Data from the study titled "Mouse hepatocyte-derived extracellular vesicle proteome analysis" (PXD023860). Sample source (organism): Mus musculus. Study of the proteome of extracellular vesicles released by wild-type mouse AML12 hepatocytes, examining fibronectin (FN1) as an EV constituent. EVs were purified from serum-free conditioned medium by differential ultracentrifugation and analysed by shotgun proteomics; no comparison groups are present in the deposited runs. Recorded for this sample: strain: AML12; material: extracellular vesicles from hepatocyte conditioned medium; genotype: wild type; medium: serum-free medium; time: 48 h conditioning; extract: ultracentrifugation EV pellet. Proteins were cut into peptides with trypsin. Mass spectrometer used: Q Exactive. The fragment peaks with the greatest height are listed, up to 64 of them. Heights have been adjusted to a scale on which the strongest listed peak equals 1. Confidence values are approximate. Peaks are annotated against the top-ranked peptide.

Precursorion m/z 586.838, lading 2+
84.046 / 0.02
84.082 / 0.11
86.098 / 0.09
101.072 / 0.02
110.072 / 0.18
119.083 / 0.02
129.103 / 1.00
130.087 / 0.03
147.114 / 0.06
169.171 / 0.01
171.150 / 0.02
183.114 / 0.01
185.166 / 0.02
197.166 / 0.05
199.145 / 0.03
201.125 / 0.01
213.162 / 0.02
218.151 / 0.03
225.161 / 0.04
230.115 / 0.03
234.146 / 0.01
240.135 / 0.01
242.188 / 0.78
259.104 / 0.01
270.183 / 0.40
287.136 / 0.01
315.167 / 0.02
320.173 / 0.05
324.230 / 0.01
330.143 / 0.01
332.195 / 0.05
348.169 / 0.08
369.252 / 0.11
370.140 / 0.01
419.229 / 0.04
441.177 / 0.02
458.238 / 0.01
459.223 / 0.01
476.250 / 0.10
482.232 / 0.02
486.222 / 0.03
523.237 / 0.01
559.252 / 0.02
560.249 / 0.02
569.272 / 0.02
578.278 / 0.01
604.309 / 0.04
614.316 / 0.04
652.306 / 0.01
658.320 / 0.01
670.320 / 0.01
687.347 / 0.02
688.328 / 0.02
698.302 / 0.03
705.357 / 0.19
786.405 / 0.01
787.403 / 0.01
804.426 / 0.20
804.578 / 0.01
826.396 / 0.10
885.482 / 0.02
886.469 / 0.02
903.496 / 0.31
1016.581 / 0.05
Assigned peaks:
147.114 → y1 +K
218.151 → y2 +A
332.195 → y3 +N
419.229 → y4 +S
476.250 → y5 +G
604.309 → y6 +Q
705.357 → y7 +T
804.426 → y8 +V
903.496 → y9 +V
1016.581 → y10 +L
270.183 → b2 +(+57.02)-VL
369.252 → b3 +V
130.087 → y1-NH3
201.125 → y2-NH3
315.167 → y3-NH3
458.238 → y5-H2O
459.223 → y5-NH3
230.115 → y5-NH3^2+
687.347 → y7-H2O
688.328 → y7-NH3
787.403 → y8-NH3
885.482 → y9-H2O
886.469 → y9-NH3
129.103 → a1
242.188 → a2
171.150 → int. VV-CO
185.166 → int. LV-CO
199.145 → int. VV
213.162 → int. LV
259.104 → int. GSN
287.136 → int. TQG
330.143 → int. GSNA
84.046 → imm Q-NH3
84.082 → imm K-NH3
86.098 → imm L/I
101.072 → imm Q
Peptide call: (+57.02)-VLVVTQGSNAK (good)
Chemical formula: C50H89N15O17
Matched intensity: 82%
Bonds covered: 10 of 10
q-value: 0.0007
Source protein: Complement C3 (C3, P01027)
Position in protein: 388-398
Measured neutral mass: 1171.661 Da
Order taken from the database: none